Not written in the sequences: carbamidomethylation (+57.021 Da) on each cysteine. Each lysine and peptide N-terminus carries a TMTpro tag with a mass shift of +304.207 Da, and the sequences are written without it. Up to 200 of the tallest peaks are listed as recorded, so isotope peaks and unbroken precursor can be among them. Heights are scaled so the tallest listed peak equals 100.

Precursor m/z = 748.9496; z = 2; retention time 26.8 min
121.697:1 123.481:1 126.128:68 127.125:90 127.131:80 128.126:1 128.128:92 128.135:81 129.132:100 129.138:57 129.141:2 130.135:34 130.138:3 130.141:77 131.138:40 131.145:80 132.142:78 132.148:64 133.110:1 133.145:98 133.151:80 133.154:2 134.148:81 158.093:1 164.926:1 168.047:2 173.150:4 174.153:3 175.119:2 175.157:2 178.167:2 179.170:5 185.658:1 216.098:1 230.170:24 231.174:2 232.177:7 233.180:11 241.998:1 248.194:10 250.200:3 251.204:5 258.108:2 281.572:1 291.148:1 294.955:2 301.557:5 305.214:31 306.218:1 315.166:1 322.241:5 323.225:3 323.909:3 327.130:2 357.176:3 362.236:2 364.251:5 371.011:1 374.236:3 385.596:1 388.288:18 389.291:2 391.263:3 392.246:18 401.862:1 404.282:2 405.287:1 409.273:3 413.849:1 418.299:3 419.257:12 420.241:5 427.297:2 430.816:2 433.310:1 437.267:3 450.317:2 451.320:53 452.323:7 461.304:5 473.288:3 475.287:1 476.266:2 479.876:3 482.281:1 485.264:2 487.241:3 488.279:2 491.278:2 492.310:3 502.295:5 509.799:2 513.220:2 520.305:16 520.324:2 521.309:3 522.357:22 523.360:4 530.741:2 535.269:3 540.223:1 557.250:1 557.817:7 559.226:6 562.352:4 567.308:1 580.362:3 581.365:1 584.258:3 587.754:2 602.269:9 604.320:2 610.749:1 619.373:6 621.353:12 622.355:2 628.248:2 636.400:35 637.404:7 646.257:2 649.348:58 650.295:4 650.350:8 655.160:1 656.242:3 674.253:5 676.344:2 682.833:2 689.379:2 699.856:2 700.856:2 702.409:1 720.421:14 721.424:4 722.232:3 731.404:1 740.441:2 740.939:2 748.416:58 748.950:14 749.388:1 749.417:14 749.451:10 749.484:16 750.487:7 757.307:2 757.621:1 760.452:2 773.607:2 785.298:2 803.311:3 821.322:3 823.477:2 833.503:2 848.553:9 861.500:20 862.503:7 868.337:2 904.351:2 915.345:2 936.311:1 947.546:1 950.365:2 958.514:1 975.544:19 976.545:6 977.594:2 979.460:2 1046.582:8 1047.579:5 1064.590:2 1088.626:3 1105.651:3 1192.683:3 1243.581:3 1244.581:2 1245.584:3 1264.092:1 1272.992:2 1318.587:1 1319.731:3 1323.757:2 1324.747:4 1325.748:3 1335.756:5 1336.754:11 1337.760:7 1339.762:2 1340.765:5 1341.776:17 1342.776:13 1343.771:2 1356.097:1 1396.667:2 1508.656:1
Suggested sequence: SQEVINAK (0.98)
Modified residues: only the fixed ones | Calculated mass: 1495.8855 Da | Mass error: -0.6 ppm | Share of listed intensity explained: 76% | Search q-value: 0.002
Peak annotations: {"126.13": "tag reporter", "127.13": "tag reporter", "127.13": "tag reporter", "128.13": "tag reporter", "128.13": "tag reporter", "128.14": "tag reporter", "129.13": "tag reporter", "129.14": "tag reporter", "129.14": "tag reporter", "130.14": "tag reporter", "130.14": "tag reporter", "130.14": "tag reporter", "131.14": "tag reporter", "131.15": "tag reporter", "132.14": "tag reporter", "132.15": "tag reporter", "133.15": "tag reporter", "133.15": "tag reporter", "133.15": "tag reporter", "134.15": "tag reporter", "258.11": "int QE", "305.21": "tag ion", "306.22": "tag ion 13C", "357.18": "int QEV", "364.25": "a1+", "392.25": "b1+", "433.31": "y1-H2O+", "451.32": "y1+", "452.32": "y1+ 13C", "492.31": "a2+", "502.30": "b2-H2O+", "520.31": "b2+", "521.31": "b2+ 13C", "522.36": "y2+", "523.36": "y2+ 13C", "619.37": "y3-NH3+", "621.35": "a3+", "622.36": "a3+ 13C", "636.40": "y3+", "637.40": "y3+ 13C", "649.35": "b3+", "650.35": "b3+ 13C", "740.44": "prec-NH3++", "740.94": "prec-NH3++ 13C", "748.95": "prec++", "749.45": "prec++ 13C", "833.50": "a5+", "848.55": "y5+", "861.50": "b5+", "862.50": "b5+ 13C", "947.55": "a6+", "958.51": "b6-NH3+", "975.54": "b6+", "976.55": "b6+ 13C", "977.59": "y6+", "1046.58": "b7+", "1047.58": "b7+ 13C", "1088.63": "y7-NH3+", "1105.65": "y7+"}

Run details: Biological source: Rattus norvegicus. Sample conditions: material: whole brain. enzyme=trypsin. Acquired on Orbitrap Fusion with HCD.